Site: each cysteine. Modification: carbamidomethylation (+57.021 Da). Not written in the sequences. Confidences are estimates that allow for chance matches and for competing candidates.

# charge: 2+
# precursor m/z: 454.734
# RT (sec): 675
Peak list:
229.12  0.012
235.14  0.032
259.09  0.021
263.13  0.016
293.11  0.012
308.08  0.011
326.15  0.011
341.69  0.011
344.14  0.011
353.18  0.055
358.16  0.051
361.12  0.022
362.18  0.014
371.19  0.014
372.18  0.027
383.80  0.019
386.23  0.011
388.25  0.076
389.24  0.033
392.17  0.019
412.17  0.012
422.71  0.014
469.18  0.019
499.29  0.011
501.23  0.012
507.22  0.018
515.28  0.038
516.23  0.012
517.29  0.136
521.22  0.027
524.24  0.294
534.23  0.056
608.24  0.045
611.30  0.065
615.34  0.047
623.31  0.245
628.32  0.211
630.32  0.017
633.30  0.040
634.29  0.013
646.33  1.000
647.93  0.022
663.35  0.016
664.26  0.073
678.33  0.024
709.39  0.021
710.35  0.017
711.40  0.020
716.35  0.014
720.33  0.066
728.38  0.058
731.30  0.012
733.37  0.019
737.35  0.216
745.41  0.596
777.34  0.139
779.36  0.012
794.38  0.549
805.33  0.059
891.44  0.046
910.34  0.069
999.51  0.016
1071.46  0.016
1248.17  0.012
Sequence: YVEELQK
Est. probability: 95%
Modifications: none | Chemical formula: C41H65N9O14 | Cleavages seen: 5 of 6 | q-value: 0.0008 | Source protein: Ribosomal protein L15 (PDIGIT_LOCUS3379, A0A9W4U6I8) | Observed mass: 907.453 Da | Order taken from the database: Q6-K7
Interpreted peaks: 229.12 (internal VE), 235.14 (a2), 263.13 (b2), 358.16 (internal VEE), 371.19 (internal ELQ), 388.25 (y3), 392.17 (b3), 499.29 (y4-H2O), 517.29 (y4), 521.22 (b4), 628.32 (y5-H2O), 634.29 (b5), 646.33 (y5), 728.38 (y6-NH3), 745.41 (y6)

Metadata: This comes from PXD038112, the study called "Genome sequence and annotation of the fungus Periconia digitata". The sample under study is from Periconia digitata. Sample conditions: strain: Y3 (CNCM I-4278); material: mycelium. Digestion was done with trypsin. Instrument used: timsTOF Pro.